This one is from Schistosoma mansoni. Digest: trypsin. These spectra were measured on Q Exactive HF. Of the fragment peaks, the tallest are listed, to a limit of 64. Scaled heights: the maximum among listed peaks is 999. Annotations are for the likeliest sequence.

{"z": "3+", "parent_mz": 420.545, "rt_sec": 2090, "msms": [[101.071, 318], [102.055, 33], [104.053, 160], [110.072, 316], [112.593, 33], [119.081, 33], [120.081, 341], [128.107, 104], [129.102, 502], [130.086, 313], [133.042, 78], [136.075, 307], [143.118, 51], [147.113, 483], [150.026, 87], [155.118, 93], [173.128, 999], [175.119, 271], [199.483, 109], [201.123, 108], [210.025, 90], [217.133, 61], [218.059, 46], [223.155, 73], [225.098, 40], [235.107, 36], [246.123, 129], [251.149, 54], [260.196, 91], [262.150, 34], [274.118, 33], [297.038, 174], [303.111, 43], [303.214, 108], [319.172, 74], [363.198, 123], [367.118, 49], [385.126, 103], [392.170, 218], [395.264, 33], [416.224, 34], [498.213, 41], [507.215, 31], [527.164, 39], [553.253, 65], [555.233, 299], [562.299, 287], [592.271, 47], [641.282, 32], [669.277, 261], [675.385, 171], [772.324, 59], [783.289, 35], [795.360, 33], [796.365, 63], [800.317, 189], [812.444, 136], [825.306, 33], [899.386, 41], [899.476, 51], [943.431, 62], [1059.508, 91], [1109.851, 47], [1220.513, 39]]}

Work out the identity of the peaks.
147.11	y1 +K
260.20	y2 +I
562.30	y5 +GNM
675.39	y6 +I
812.44	y7 +H
899.48	y8 +S
1059.51	y9 +C(cam)
201.12	b2 +TV
129.10	y1-H2O
130.09	y1-NH3
173.13	a2
303.11	internal GNM
367.12	internal C(cam)SH-H2O
385.13	internal C(cam)SH
498.21	internal C(cam)SHI
104.05	immonium M
110.07	immonium H
133.04	immonium C(cam)

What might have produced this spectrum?
  TVC(cam)SHIGNMIK (0.99)

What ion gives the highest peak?
The peak at m/z 173.128 belongs to a2, i.e. the first 2 residues (TV), charge 1+, minus CO.

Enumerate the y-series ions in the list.
y1, y2, y5, y6, y7, y8 and y9.

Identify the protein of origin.
Large ribosomal subunit protein uL6 (G4VG38), residues 69 to 79.